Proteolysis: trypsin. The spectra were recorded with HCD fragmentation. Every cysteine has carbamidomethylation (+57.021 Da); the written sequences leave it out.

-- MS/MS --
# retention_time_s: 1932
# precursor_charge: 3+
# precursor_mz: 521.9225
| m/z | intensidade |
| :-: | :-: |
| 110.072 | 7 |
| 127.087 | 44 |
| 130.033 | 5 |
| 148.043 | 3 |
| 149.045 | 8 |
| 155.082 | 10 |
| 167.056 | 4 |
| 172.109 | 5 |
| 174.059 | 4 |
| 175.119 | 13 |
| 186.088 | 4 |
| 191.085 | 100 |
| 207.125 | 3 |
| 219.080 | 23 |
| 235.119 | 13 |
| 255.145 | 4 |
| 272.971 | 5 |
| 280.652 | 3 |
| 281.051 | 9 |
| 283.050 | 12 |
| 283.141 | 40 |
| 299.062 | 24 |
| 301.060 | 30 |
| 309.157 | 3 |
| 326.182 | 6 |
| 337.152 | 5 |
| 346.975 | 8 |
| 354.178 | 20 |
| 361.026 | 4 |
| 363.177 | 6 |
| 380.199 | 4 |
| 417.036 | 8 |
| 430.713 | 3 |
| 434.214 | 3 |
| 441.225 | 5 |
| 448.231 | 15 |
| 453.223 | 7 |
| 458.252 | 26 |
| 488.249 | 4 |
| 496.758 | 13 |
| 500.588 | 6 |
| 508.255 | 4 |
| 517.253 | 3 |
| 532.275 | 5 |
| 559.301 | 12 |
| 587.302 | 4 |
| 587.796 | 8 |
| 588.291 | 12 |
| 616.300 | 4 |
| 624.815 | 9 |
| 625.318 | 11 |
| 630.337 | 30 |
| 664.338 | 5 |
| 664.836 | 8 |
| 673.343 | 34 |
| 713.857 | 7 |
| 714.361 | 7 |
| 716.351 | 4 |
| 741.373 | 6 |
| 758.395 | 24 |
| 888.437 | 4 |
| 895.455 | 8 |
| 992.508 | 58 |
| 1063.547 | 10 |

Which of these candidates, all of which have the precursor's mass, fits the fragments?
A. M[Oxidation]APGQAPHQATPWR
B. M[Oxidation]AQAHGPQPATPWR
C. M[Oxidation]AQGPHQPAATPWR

The answer is M[Oxidation]APGQAPHQATPWR, option A.

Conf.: very high, 99%
Matched peaks: {"y1": 175.119, "y3": 458.252, "y4": 559.301, "y5": 630.337, "y6": 758.395, "y7": 895.455, "y7(2+)": 448.231, "y8": 992.508, "y8(2+)": 496.758, "y9": 1063.547, "y9(2+)": 532.275, "y11(2+)": 624.815, "y12(2+)": 673.343, "b2": 219.080, "y3-NH3": 441.225, "y6-NH3": 741.373, "y8-NH3(2+)": 488.249, "y10-H2O(2+)": 587.302, "y10-NH3(2+)": 587.796, "y11-NH3(2+)": 616.300, "y12-H2O(2+)": 664.338, "y12-NH3(2+)": 664.836, "b2-CH4SO": 155.082, "b4-CH4SO": 309.157, "b6-CH4SO": 508.255, "a2": 191.085, "prec-CH4SO(3+)": 500.588, "GQ internal": 186.088, "PH-CO internal": 207.125, "PH internal": 235.119, "PGQ internal": 283.141, "APGQ internal": 354.178, "PHQ internal": 363.177, "QAPH internal": 434.214, "PGQAPH internal": 588.291, "Imm-H": 110.072, "y11(2+)+i": 625.318}